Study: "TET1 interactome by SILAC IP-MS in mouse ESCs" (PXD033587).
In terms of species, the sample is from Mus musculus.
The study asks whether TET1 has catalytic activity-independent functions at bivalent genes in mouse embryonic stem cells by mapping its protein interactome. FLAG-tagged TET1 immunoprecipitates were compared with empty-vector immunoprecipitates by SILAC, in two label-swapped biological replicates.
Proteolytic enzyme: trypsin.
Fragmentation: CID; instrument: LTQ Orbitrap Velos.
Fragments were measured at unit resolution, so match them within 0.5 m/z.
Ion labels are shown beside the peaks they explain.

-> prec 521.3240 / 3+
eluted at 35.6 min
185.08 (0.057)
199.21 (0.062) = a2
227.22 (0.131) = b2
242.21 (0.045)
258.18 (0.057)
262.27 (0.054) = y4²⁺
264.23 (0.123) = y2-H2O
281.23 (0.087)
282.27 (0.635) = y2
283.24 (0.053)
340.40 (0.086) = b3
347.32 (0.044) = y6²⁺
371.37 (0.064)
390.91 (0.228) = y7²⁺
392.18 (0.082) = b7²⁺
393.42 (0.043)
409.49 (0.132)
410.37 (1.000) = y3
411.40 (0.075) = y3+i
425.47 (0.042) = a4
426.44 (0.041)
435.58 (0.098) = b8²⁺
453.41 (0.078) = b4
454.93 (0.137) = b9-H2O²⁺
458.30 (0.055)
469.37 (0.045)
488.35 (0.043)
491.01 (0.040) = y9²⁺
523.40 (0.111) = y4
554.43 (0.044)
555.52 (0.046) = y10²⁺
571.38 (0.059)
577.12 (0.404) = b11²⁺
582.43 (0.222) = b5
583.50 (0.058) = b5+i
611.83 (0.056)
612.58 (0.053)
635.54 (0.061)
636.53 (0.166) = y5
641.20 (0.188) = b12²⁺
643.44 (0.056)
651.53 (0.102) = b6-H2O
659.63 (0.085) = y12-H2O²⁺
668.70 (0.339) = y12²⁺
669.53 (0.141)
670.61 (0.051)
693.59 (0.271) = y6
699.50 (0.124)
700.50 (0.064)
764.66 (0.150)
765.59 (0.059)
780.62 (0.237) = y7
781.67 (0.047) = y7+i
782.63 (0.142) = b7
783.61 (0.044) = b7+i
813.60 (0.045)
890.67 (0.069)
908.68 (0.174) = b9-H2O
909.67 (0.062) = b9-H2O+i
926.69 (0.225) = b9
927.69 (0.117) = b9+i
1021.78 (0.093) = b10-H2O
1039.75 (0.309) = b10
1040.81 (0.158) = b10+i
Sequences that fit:
1) LLLLESISGLLQPR[+10.0083] (very strong, 99%)
Explained intensity: 79% | Species: Mus musculus | Observed mass: 1560.950 Da | Residues the ladder does not order: S6-I7, P13-R14